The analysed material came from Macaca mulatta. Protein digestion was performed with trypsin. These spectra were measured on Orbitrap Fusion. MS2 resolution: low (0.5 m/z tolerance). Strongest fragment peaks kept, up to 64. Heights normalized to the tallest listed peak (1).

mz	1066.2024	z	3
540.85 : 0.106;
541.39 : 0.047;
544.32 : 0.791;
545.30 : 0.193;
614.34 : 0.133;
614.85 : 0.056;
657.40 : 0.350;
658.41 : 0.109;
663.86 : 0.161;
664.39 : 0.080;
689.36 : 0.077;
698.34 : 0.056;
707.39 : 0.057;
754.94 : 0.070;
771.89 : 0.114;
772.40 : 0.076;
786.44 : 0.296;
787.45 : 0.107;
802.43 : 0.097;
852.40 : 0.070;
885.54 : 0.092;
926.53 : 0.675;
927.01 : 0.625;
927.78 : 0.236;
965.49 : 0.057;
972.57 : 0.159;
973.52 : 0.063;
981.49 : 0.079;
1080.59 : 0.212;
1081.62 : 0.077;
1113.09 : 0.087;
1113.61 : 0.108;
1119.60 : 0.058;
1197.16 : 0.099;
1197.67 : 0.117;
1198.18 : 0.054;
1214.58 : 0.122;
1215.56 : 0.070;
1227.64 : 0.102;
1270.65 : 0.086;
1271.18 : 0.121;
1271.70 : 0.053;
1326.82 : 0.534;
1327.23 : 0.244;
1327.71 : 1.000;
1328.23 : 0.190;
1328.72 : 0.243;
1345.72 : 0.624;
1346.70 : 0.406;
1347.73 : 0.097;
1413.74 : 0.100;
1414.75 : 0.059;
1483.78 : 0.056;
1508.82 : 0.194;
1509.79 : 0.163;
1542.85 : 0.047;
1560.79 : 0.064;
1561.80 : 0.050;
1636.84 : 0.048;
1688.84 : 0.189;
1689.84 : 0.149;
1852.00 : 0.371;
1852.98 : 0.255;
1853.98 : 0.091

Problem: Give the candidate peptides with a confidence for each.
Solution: [TMTpro]-EIM[Oxidation]ASEVFVSFQYPEFSVELPNTGR
Estimated confidence: very high, 99%
Close rivals: none

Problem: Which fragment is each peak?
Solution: 540.85 [b7(2+)], 544.32 [y5], 545.30 [y5+i], 614.34 [b8(2+)], 657.40 [y6], 658.41 [y6+i], 663.86 [b9(2+)], 707.39 [b10(2+)], 754.94 [y13(2+)], 786.44 [y7], 787.45 [y7+i], 852.40 [b5], 885.54 [y8], 926.53 [b13(2+)], 972.57 [y9], 973.52 [y9+i], 981.49 [b6], 1080.59 [b7], 1081.62 [b7+i], 1113.09 [b16(2+)], 1119.60 [y10], 1197.16 [b18-H2O(2+)], 1227.64 [b8], 1270.65 [b19(2+)], 1326.82 [b9], 1327.23 [b20(2+)], 1345.72 [y12], 1346.70 [y12+i], 1413.74 [b10], 1414.75 [b10+i], 1508.82 [y13], 1509.79 [y13+i], 1542.85 [b11-H2O], 1560.79 [b11], 1561.80 [b11+i], 1636.84 [y14], 1688.84 [b12], 1689.84 [b12+i], 1852.00 [b13], 1852.98 [b13+i]